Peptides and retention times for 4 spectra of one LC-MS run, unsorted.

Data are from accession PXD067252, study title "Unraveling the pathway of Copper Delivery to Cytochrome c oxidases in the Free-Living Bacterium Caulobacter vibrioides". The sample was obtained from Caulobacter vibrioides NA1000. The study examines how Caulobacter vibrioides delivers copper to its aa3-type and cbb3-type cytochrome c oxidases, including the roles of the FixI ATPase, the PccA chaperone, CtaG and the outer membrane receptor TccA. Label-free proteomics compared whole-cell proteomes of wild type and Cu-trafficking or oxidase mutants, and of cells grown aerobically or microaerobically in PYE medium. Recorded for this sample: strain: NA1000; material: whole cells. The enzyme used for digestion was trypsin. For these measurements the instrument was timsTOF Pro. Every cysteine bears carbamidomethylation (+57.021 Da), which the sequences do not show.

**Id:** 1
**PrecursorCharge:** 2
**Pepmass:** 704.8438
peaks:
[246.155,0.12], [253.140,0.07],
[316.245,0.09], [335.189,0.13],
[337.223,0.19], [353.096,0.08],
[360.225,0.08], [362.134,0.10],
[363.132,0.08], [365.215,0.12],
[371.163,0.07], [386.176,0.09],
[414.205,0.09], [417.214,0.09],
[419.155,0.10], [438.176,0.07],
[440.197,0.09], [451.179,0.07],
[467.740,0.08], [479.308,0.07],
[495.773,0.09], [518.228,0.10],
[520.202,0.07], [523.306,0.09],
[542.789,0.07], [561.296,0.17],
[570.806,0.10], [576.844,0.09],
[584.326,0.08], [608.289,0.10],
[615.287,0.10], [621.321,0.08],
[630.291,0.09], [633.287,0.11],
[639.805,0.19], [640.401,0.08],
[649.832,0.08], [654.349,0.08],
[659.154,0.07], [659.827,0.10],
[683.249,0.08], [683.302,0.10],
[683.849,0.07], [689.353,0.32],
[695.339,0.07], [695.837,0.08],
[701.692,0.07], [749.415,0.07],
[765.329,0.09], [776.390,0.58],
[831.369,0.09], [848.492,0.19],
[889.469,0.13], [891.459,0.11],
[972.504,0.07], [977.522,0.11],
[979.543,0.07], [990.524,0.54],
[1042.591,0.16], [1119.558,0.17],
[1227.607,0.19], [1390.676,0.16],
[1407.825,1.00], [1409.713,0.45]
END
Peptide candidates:
1. SAMETLSQSLDAR (prob. 99%)
Labelled peaks: 246.155 -> y2, 362.134 -> int(MET), 419.155 -> b4, 520.202 -> b5, 561.296 -> y5, 615.287 -> b6-H2O, 633.287 -> b6, 689.353 -> y6, 695.837 -> p-H2O 2+, 776.390 -> y7, 889.469 -> y8, 972.504 -> y9-H2O, 990.524 -> y9, 1119.558 -> y10
RT (min): 34.1

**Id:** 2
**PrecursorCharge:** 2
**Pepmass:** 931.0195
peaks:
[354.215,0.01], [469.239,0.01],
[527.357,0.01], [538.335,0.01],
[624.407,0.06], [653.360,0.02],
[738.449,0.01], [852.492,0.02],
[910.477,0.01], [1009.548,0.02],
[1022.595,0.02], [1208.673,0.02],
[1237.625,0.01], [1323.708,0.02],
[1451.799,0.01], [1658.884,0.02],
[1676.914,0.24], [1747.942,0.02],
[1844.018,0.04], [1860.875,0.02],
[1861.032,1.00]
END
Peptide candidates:
1. LAPQKDWAVNNPPVLAK (prob. 99%)
Labelled peaks: 354.215 -> int(PQK), 469.239 -> int(PQKD), 527.357 -> y5, 538.335 -> b5, 624.407 -> y6, 653.360 -> b6, 738.449 -> y7, 852.492 -> y8, 910.477 -> b8, 1009.548 -> b9, 1022.595 -> y10, 1208.673 -> y11, 1237.625 -> b11, 1323.708 -> y12, 1451.799 -> y13, 1658.884 -> y15-H2O, 1676.914 -> y15, 1747.942 -> y16, 1861.032 -> p
RT (min): 33.6

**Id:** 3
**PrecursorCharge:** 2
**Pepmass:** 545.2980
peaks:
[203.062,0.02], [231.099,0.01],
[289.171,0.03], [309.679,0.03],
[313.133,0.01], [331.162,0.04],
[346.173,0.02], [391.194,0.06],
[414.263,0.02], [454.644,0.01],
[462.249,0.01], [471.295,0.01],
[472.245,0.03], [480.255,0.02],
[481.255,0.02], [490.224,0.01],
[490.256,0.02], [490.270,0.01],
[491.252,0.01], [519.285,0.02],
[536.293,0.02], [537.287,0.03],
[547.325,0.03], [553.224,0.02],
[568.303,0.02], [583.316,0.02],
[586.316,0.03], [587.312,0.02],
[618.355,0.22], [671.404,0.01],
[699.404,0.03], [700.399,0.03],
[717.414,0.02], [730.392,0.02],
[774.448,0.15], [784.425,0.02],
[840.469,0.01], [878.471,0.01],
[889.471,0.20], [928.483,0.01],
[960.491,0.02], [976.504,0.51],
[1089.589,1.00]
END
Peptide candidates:
1. ISDGVKVSER (prob. 99%)
Labelled peaks: 309.679 -> y5 2+, 391.194 -> y3, 472.245 -> b5, 490.256 -> y4, 536.293 -> p-H2O 2+, 583.316 -> b6-NH3, 618.355 -> y5, 671.404 -> a7, 699.404 -> b7, 700.399 -> y6-NH3, 717.414 -> y6, 774.448 -> y7, 889.471 -> y8, 976.504 -> y9, 1089.589 -> p
RT (min): 16.4

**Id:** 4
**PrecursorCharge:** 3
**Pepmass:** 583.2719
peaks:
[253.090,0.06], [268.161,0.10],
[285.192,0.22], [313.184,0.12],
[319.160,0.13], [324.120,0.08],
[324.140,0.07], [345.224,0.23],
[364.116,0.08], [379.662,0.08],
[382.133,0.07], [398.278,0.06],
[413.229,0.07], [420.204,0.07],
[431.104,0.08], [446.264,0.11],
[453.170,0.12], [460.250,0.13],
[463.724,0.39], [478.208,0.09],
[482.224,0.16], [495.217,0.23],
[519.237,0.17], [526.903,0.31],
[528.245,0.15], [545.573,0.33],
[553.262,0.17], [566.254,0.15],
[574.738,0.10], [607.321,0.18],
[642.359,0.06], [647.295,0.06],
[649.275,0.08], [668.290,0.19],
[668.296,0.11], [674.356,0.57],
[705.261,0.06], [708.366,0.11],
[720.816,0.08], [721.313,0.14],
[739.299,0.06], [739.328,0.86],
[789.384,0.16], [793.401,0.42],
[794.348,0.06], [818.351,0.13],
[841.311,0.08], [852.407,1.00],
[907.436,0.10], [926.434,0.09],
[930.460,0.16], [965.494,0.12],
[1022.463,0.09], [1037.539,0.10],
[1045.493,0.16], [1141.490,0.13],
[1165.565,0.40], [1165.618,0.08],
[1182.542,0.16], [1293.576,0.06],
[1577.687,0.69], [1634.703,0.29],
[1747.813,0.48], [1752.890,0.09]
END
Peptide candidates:
1. IGHEEHDHWFDVAR (prob. 99%)
Labelled peaks: 345.224 -> y3, 382.133 -> int(EHD), 453.170 -> int(GHEE), 460.250 -> y4, 478.208 -> b8 2+, 545.573 -> y13 3+, 566.254 -> b5, 607.321 -> y5, 647.295 -> y10-H2O 2+, 720.816 -> y11 2+, 793.401 -> y6, 818.351 -> b7, 930.460 -> y7, 1045.493 -> y8, 1141.490 -> b9, 1182.542 -> y9, 1293.576 -> y10-H2O, 1577.687 -> y12, 1634.703 -> y13
Probable co-eluting peptide: AGAILADAYDGK (2+, m/z 582.80): 319.160 -> y3, 482.224 -> y4, 553.262 -> y5, 668.290 -> y6, 739.328 -> y7, 852.407 -> y8, 965.494 -> y9
RT (min): 28.8